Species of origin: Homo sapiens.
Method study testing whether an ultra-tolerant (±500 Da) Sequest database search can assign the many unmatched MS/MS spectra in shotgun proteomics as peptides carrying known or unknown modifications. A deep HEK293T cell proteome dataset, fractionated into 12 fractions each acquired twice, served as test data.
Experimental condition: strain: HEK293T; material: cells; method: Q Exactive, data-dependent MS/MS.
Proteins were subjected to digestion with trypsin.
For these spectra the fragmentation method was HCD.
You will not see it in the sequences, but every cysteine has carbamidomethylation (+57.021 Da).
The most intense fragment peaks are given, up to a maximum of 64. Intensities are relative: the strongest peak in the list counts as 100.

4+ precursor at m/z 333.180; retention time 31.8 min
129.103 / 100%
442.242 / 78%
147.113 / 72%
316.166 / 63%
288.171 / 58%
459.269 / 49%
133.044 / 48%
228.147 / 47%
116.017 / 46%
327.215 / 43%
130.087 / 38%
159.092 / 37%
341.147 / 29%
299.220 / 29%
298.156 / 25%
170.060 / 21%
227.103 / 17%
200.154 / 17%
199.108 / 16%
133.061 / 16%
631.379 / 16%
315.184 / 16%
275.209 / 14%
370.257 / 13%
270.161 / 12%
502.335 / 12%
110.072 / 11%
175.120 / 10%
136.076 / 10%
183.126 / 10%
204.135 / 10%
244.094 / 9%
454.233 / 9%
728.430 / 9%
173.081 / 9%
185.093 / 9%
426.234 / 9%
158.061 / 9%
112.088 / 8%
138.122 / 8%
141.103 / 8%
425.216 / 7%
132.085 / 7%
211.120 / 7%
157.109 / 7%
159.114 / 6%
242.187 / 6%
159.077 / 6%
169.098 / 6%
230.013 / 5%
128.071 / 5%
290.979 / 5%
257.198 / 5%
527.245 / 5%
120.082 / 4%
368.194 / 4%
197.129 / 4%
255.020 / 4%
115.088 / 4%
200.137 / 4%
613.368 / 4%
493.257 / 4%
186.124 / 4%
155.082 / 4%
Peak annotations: y1 (147.113), y2 (275.209), y4 (502.335), y5 (631.379), y6 (728.430), y9(3+) (368.194), b2 (228.147), b3 (327.215), b4 (442.242), y1-H2O (129.103), y1-NH3 (130.087), y2-H2O (257.198), y5-H2O (613.368), b2-NH3 (211.120), b4-NH3 (425.216), a2 (200.154), a3 (299.220), internal-PEN (341.147), internal-PENI (454.233), immonium R-NH3 (112.088), immonium C(cam) (133.044)
Rank 1: RAVDCPENIKK 99%
Chemical formula: C55H96N18O18S
Monoisotopic mass: 1328.6871 Da
Share of listed intensity explained: 50%
Backbone bonds with an ion: 8 of 10
From protein: Serine/threonine-protein kinase Chk1 (CHEK1, O14757)
Residues whose order the peaks leave open: R1-A2, N8-I9